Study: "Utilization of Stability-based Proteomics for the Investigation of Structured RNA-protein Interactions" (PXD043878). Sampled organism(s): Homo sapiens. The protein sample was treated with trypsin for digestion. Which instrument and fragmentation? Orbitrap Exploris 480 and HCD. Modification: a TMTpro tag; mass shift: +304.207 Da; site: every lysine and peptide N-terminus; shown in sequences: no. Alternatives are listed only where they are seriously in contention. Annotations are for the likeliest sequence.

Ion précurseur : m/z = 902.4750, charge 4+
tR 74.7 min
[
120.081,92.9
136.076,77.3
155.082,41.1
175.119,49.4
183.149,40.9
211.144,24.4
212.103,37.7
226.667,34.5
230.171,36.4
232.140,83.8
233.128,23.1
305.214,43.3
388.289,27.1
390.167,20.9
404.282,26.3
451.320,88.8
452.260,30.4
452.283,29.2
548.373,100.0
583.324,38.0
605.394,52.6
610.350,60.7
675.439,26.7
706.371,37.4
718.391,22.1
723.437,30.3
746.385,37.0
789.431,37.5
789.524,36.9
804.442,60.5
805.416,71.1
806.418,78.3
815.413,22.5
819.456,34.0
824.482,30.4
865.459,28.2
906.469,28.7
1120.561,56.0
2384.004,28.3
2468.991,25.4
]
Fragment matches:
mz,ion
451.320,y1
548.373,y2
605.394,y3
804.442,b4
1120.561,b7
212.103,GGP internal
120.081,Imm-F
136.076,Imm-Y
305.214,intact tag
ID: ELEQVCNPIISGLYQGAGGPGPGGFGAQGPK (low)